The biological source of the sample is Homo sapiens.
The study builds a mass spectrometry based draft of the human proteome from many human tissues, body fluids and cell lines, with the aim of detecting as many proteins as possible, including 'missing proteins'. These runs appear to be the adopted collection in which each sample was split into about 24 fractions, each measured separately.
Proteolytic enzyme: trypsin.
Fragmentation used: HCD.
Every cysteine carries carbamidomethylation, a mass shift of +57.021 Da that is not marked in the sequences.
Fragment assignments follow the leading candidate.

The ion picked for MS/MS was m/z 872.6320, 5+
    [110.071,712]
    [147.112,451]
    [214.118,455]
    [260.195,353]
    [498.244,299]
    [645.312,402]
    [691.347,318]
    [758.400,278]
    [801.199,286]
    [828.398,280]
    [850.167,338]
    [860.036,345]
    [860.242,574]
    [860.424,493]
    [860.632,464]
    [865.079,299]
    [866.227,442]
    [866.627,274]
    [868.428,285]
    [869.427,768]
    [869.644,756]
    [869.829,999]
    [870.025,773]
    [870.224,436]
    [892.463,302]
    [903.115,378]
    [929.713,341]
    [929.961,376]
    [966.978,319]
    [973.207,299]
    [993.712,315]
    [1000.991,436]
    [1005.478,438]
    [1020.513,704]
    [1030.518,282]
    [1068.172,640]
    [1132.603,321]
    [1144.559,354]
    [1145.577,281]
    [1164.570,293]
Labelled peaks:
y1: 147.112
y2: 260.195
y8: 892.463
y10: 1020.513
y17²⁺: 929.961
y19³⁺: 691.347
y27³⁺: 1005.478
b2: 214.118
b4: 498.244
b5: 645.312
b6: 758.400
b9: 1132.603
b17²⁺: 1030.518
b19²⁺: 1144.559
b27³⁺: 1068.172
b20-NH3²⁺: 1164.570
imm(H): 110.071
Possible identities: {"VNFHFILFNNVDGHLYELDGRM[Oxidation]PFPVNHGASSEDTLLK": "90%"}
Chemical formula: C198H292N52O58S; Theoretical neutral mass: 4358.1219 Da; Mass error: +0.4 ppm; Intensity explained: 41%; Backbone bonds with an ion: 14 of 37; Source protein: Ubiquitin carboxyl-terminal hydrolase isozyme L1 (UCHL1, P09936); Taxon: Homo sapiens; Residues the ladder does not order: V1-N2, F3-H4, L7-N9, N10-V11, D12-E17, L18-D19, G20-R21, M22-N27, G29-A30, S31-L36